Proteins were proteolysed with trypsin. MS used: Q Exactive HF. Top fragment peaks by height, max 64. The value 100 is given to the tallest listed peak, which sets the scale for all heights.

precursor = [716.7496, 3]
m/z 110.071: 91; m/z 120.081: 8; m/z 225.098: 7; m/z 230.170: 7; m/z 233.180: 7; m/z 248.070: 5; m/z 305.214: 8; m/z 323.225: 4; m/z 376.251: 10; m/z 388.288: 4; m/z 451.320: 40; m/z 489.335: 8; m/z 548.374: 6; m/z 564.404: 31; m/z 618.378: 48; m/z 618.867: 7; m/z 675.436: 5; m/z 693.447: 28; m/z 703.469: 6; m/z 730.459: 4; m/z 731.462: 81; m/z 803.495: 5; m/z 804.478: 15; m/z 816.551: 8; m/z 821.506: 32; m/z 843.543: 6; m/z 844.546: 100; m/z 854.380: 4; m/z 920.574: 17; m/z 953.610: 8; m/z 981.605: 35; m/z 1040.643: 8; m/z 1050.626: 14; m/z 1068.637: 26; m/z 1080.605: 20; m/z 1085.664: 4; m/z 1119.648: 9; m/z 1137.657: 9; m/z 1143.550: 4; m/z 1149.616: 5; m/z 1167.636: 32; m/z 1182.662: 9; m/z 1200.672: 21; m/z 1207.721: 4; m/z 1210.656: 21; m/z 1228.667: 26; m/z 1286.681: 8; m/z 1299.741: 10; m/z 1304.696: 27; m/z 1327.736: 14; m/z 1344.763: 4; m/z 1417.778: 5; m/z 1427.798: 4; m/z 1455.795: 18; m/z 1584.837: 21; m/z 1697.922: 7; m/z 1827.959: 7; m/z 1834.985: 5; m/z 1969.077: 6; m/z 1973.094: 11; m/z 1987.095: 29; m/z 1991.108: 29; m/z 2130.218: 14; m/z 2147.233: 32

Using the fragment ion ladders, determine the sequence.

The precursor has m/z 716.7496 and charge 3+, which gives a neutral mass of 2147.227 Da.

y ions, from the C-terminus, starting at water plus a proton (19.018):
y1 451.320: +432.302 = K(+304.21)
y2 564.404: +113.084 = L/I
y3 693.447: +129.043 = E
y4 821.506: +128.059 = Q
y5 920.574: +99.068 = V
y6 1080.605: +160.031 = C(+57.02)
y7 1167.636: +87.031 = S
y8 1304.696: +137.060 = H
y9 1417.778: +113.082 = L/I
Mass difference, last y ion to MH+: 730.46 = residues not identified by this step

b series, N-terminal end first, starting from the mass of a proton (1.007):
b1 376.251: +375.244 = A with the terminal +304.21
b2 489.335: +113.084 = L/I
b3 618.378: +129.043 = E
b4 731.462: +113.084 = L/I
b5 844.546: +113.084 = L/I
b6 981.605: +137.059 = H
b7 1068.637: +87.032 = S
b8 1228.667: +160.030 = C(+57.02)
b9 1327.736: +99.069 = V
b10 1455.795: +128.059 = Q
b11 1584.837: +129.042 = E
b12 1697.922: +113.085 = L/I
MH+ minus water minus the last b ion: 432.30 = K(+304.21)

So the match is (+304.21)-ALELLHSC(+57.02)VQELK(+304.21), and its mass works out to 2147.227 Da. These steps cannot tell L from I.

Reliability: 0.99
Peak identities:
110.07 imm(H)
225.10 int HS
248.07 int SC(+57.02)
305.21 intact tag
376.25 b1
451.32 y1
489.34 b2
564.40 y2
618.38 b3
675.44 y3-H2O
693.45 y3
703.47 a4
731.46 b4
803.50 y4-H2O
804.48 y4-NH3
816.55 a5
821.51 y4
844.55 b5
920.57 y5
953.61 a6
981.61 b6
1040.64 a7
1050.63 b7-H2O
1068.64 b7
1080.61 y6
1149.62 y7-H2O
1167.64 y7
1200.67 a8
1210.66 b8-H2O
1228.67 b8
1286.68 y8-H2O
1299.74 a9
1304.70 y8
1327.74 b9
1417.78 y9
1427.80 a10
1455.80 b10
1584.84 b11
1697.92 b12